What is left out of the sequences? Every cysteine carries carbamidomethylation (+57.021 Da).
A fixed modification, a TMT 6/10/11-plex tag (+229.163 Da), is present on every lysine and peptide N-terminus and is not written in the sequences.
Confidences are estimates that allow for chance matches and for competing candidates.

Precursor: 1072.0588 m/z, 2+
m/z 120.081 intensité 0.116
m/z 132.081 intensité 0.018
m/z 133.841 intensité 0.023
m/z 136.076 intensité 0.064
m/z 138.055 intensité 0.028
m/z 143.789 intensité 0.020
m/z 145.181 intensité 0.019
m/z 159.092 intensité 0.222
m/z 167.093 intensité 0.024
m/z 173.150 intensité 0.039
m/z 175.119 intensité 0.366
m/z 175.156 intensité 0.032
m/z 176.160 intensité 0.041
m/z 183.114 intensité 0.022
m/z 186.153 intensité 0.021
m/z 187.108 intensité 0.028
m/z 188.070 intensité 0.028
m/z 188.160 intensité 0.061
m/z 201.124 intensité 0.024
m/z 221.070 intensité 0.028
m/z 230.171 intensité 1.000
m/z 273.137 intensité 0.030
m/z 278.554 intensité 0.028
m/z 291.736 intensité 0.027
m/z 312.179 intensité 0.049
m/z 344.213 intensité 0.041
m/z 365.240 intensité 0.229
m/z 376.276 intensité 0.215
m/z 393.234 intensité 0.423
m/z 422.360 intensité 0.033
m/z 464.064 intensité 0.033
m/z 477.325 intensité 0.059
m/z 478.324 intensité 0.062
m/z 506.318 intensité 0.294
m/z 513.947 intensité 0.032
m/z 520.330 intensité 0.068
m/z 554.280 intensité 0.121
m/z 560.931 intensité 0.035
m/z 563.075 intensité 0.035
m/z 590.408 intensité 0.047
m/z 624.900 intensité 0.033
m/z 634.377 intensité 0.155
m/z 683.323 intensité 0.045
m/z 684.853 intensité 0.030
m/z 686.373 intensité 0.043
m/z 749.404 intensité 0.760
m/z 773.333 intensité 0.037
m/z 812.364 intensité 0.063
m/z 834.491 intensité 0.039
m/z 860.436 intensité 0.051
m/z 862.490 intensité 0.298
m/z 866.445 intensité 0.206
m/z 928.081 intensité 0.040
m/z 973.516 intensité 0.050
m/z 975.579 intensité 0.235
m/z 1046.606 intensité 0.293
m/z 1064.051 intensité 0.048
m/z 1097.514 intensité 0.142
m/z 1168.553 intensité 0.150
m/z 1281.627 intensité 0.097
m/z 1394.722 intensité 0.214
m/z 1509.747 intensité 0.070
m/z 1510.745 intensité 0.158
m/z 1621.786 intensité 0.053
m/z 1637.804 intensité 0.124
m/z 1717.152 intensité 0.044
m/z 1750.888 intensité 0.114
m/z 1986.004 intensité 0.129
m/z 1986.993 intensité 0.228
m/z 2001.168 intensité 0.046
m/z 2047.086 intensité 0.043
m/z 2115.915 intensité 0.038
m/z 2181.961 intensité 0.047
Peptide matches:
1. YLQDLLAWVEENQHR (0.99)
Modified residues: only the fixed ones | Molecular formula: C94[13C]4H148N25[15N]O28 | Matched intensity: 69% | From protein: Plectin (PLEC, Q15149) | Location: 661-675 | Taxon: Homo sapiens | Observed mass: 2142.103 Da | Order not fixed by the main ion series: W8-V9, N12-Q13
Labelled peaks: 136.08 is Y immonium, 159.09 is W immonium, 175.12 is y1, 230.17 is tag ion, 312.18 is y2, 365.24 is a1, 393.23 is b1, 478.32 is a2, 506.32 is b2, 554.28 is y4, 634.38 is b3, 683.32 is y5, 749.40 is b4, 812.36 is y6, 834.49 is a5, 862.49 is b5, 975.58 is b6, 1046.61 is b7, 1097.51 is y8, 1168.55 is y9, 1281.63 is y10, 1394.72 is y11, 1509.75 is y12, 1637.80 is y13, 1750.89 is y14

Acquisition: Sample source (organism): Homo sapiens. Experimental condition: material: lung tissue; clinical group: never-smoker lung adenocarcinoma without EGFR or ALK alteration; extract: tryptic peptides, high-pH reversed-phase fraction, global proteome; fraction: 13. The protease here was trypsin. Acquisition: HCD on Q Exactive.